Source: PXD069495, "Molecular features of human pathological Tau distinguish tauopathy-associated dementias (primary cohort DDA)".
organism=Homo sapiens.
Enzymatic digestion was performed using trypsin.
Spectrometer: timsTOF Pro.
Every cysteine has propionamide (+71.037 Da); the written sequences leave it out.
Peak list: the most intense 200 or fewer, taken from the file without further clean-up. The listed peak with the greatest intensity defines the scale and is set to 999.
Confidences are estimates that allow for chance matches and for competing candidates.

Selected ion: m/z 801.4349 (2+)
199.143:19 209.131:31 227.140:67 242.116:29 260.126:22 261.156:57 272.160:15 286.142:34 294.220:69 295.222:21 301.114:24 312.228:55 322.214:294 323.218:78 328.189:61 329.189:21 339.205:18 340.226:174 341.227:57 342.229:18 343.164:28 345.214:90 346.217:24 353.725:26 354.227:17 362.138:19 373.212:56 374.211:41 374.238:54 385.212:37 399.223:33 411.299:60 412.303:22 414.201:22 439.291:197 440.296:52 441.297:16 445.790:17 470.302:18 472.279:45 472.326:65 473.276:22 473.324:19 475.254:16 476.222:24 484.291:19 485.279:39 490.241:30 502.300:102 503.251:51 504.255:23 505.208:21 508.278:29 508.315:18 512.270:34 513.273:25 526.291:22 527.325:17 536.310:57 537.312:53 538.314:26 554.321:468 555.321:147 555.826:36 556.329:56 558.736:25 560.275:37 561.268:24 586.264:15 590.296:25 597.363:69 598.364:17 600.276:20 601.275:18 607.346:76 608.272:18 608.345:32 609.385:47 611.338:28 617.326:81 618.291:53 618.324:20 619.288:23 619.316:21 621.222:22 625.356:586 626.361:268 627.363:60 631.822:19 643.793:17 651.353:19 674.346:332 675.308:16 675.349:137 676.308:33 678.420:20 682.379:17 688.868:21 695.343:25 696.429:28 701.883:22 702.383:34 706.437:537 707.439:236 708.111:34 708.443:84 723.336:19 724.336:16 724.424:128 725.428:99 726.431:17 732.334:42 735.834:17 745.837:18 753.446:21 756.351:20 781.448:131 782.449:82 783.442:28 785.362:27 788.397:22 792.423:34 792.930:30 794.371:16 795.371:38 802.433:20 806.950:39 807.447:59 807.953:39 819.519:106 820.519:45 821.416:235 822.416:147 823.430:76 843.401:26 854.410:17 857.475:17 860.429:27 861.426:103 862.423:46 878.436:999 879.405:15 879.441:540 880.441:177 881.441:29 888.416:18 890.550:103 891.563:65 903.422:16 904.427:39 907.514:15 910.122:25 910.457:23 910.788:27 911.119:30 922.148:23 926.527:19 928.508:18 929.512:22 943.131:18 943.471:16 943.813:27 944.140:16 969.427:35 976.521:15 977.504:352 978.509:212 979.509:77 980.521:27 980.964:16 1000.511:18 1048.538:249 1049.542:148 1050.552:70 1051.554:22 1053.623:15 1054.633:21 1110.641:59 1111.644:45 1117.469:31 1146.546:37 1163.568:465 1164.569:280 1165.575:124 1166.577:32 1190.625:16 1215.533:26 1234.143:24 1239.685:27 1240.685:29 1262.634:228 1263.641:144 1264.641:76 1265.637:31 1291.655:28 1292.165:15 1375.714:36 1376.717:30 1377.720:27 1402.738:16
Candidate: LTIVN[-17.0265]TVGFGDQINK (50%); else another sequence or form (50%)
Measured neutral mass: 1600.855 Da
Ions assigned: 261.156 is y2+, 301.114 is internal GDQ, 374.238 is y3+, 414.201 is internal GDQI, 484.291 is y4-H2O+, 502.300 is y4+, 597.363 is a6+, 598.364 is a6+ iso1, 607.346 is b6-H2O+, 608.345 is b6-H2O+ iso1, 617.326 is y5+, 618.324 is y5+ iso1, 625.356 is b6+, 626.361 is b6+ iso1, 627.363 is b6+ iso2, 674.346 is y6+, 675.349 is y6+ iso1, 696.429 is a7+, 724.424 is b7+, 725.428 is b7+ iso1, 726.431 is b7+ iso2, 753.446 is a8+, 781.448 is b8+, 782.449 is b8+ iso1, 792.423 is p-H2O++, 792.930 is p-H2O++ iso1, 821.416 is y7+, 822.416 is y7+ iso1, 860.429 is y8-H2O+, 878.436 is y8+, 879.441 is y8+ iso1, 880.441 is y8+ iso2, 881.441 is y8+ iso3, 928.508 is b9+, 977.504 is y9+, 978.509 is y9+ iso1, 979.509 is y9+ iso2, 980.521 is y9+ iso3